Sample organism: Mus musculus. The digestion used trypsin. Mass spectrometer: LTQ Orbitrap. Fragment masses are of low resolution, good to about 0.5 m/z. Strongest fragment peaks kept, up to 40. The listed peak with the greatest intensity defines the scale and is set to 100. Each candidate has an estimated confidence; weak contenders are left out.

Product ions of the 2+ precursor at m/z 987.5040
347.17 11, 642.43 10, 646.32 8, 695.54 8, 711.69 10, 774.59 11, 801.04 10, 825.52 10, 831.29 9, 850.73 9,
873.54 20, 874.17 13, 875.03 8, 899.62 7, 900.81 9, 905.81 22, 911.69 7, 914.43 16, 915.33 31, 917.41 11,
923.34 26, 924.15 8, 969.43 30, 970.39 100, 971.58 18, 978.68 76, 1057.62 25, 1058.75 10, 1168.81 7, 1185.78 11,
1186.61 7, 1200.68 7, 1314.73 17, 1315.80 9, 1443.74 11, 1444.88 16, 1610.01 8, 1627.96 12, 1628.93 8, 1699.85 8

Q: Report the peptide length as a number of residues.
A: It has 18 residues.

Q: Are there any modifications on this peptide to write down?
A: No.

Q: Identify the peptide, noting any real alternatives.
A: EVSSKEEQSPVKAEVAEK - 99%

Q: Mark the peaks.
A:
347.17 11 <y3>, 642.43 10 <b6-H2O>, 646.32 8 <y6>, 695.54 8 <unknown>, 711.69 10 <unknown>, 774.59 11 <y7>, 801.04 10 <unknown>, 825.52 10 <unknown>, 831.29 9 <unknown>, 850.73 9 <unknown>,
873.54 20 <y8>, 874.17 13 <unknown>, 875.03 8 <unknown>, 899.62 7 <b8-H2O>, 900.81 9 <unknown>, 905.81 22 <unknown>, 911.69 7 <unknown>, 914.43 16 <unknown>, 915.33 31 <unknown>, 917.41 11 <b8>,
923.34 26 <y17^2+>, 924.15 8 <unknown>, 969.43 30 <unknown>, 970.39 100 <y9>, 971.58 18 <y9 iso1>, 978.68 76 <parent-H2O^2+>, 1057.62 25 <y10>, 1058.75 10 <y10 iso1>, 1168.81 7 <y11-NH3>, 1185.78 11 <y11>,
1186.61 7 <y11 iso1>, 1200.68 7 <b11>, 1314.73 17 <y12>, 1315.80 9 <y12 iso1>, 1443.74 11 <y13>, 1444.88 16 <unknown>, 1610.01 8 <b15-H2O>, 1627.96 12 <b15>, 1628.93 8 <b15 iso1>, 1699.85 8 <unknown>

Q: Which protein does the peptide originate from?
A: Microtubule-associated protein 1B (Map1b, P14873), residues 606 to 623.

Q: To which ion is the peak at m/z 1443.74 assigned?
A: The peak at m/z 1443.74 is assigned to y13, which represents the last 13 residues (EEQSPVKAEVAEK), charge 1+.